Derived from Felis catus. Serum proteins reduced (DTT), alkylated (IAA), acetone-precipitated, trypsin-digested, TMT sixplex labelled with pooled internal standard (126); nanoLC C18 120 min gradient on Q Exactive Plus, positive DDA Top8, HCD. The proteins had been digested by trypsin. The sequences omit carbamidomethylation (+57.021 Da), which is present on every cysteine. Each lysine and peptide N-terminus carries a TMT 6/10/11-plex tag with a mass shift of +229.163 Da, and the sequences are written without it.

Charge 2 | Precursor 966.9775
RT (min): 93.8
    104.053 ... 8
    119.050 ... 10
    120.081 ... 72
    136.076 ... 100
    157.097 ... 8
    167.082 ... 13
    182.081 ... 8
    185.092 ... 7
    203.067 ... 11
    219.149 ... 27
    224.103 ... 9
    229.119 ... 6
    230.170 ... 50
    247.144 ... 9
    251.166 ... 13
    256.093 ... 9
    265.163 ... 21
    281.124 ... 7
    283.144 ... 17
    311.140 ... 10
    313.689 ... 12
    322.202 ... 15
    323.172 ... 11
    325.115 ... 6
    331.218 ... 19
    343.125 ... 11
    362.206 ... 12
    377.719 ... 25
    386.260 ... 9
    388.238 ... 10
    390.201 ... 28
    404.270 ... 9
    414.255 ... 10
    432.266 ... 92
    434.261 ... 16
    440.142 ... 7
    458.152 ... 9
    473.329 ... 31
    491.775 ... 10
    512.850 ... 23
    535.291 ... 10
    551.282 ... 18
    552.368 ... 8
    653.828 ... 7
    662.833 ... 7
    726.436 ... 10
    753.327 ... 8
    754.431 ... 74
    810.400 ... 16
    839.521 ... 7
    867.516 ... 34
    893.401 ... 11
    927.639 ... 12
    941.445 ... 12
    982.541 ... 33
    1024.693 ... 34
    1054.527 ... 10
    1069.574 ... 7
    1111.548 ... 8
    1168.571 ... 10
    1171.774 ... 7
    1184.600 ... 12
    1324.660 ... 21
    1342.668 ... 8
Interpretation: TTPPQLDSDGTYFVY - very high, 99%
Chemical formula: C86[13C]4H130N17[15N]O29; Monoisotopic mass: 1931.9356 Da; Explained intensity: 58%; Bond coverage: 9 of 14; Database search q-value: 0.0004; Observed mass: 1931.940 Da
Assignments:
| m/z | ion |
|---|---|
| 120.08 | imm(F) |
| 136.08 | imm(Y) |
| 182.08 | y1 |
| 203.07 | internal DS |
| 219.15 | internal FV-CO |
| 229.12 | internal LD |
| 230.17 | whole tag |
| 247.14 | internal FV |
| 283.14 | internal YF-CO |
| 311.14 | internal YF |
| 323.17 | internal PPQ |
| 331.22 | b1 |
| 404.27 | a2 |
| 414.26 | b2-H2O |
| 432.27 | b2 |
| 551.28 | internal PPQLD |
| 726.44 | a5 |
| 754.43 | b5 |
| 839.52 | a6 |
| 867.52 | b6 |
| 982.54 | b7 |
| 1069.57 | b8 |
| 1184.60 | b9 |
| 1324.66 | b11-H2O |
| 1342.67 | b11 |